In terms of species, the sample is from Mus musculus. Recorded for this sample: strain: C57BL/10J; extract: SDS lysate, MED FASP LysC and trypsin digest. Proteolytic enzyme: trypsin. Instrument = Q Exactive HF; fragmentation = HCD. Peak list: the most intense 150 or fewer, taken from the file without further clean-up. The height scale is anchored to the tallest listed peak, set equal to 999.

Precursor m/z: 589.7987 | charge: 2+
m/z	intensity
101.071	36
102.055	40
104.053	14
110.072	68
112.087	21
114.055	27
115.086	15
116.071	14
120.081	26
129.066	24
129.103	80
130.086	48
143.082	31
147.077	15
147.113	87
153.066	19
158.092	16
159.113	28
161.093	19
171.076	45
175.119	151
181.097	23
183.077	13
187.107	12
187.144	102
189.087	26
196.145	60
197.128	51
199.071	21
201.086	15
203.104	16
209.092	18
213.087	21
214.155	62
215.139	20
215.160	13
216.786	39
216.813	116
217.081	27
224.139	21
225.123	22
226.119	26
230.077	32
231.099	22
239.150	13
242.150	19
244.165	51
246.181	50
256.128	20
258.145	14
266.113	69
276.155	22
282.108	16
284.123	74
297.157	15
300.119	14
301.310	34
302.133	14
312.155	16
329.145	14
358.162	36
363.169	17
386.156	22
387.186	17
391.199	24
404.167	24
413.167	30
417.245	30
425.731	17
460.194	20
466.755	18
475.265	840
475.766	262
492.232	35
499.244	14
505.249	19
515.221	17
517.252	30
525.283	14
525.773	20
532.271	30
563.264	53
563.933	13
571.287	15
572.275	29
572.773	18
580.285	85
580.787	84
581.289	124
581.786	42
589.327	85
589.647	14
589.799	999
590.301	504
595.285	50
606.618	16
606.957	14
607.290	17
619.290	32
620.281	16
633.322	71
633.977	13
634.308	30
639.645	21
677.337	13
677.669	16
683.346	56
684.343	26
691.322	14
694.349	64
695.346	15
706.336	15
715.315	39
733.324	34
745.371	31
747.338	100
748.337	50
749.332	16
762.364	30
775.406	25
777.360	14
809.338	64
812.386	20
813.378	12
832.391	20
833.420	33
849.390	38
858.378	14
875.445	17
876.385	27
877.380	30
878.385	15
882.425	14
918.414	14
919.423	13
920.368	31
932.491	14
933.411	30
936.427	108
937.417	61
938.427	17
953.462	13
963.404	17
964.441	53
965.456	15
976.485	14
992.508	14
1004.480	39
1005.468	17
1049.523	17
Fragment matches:
175.12	y1
595.29	y5
694.35	y6
425.73	y7²⁺
475.27	y8²⁺
230.08	b2
329.15	b3
875.45	b8
1004.48	b9
158.09	y1-NH3
833.42	y7-NH3
932.49	y8-NH3
466.76	y8-NH3²⁺
976.49	a9
581.29	precursor-NH3²⁺
589.80	precursor²⁺
391.20	internal VGFS
102.06	immonium E
112.09	immonium R-NH3
120.08	immonium F
475.77	y8²⁺ isotope
581.79	precursor-NH3²⁺ isotope
590.30	precursor²⁺ isotope
695.35	y6 isotope
Possible sequences: {"NDVRVGFSER": "99%"}
Formula: C49H79N17O17
Matched intensity: 46%
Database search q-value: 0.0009
Protein: Protein SGT1 homolog (Sugt1, Q9CX34)
Protein positions: 166-175
Neutral mass: 1177.583 Da